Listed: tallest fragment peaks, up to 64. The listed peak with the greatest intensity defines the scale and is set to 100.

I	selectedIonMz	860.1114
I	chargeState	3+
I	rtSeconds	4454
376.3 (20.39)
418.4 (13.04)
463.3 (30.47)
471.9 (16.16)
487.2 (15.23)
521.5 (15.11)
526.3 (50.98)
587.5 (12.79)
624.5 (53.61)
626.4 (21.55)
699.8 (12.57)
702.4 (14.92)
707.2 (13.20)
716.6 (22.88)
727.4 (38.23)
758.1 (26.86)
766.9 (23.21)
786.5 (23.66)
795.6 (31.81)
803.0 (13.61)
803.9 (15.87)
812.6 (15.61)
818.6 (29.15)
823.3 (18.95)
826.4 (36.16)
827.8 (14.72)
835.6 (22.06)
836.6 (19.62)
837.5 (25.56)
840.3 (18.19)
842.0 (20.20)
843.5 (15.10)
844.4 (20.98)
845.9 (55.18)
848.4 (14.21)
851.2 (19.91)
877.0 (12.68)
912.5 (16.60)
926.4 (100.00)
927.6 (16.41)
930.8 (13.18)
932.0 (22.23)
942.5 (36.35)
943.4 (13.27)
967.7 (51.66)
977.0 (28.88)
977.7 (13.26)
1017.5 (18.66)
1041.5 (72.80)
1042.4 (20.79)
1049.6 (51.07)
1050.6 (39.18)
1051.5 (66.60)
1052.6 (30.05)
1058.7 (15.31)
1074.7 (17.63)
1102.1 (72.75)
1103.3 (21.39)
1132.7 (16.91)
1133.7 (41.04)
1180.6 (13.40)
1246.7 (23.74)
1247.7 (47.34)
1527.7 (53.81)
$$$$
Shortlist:
* (tmt)-GENLEAVVC(nem)EEPQVTYSK(tmt) | high, 99%
Elemental formula: C107[13C]8H182N24[15N]2O38S
Error: +3.3 ppm
Intensity explained: 48%
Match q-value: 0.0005
From protein: CD99 antigen-like protein 2 (Cd99l2, Q8BIF0)
Taxon: Mus musculus
Measured neutral mass: 2577.312 Da
Peaks accounted for: y1 (376.3); y2 (463.3); b7^2 (471.9); y7^2 (526.3); y3 (626.4); b10^2 (699.8); y4 (727.4); b12-H2O^2 (803.9); y5 (826.4); b6 (843.5); b13^2 (877.0); b14^2 (926.4); b7 (942.5); b7+i (943.4); b15^2 (977.0); b8 (1041.5); b8+i (1042.4); b16-H2O^2 (1049.6); y7 (1051.5); y7+i (1052.6); b16^2 (1058.7); b17^2 (1102.1); y8 (1180.6); b11 (1527.7)

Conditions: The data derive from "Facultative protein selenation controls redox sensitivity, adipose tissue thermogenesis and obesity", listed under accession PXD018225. The sample was prepared from Mus musculus. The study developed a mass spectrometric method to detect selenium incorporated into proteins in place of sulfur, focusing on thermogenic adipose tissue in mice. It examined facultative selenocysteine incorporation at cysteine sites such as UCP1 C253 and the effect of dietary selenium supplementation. Enzyme: trypsin. For these measurements the instrument was LTQ Orbitrap Velos and fragmentation was done by CID. Fragments were measured at unit resolution, so match them within 0.5 m/z.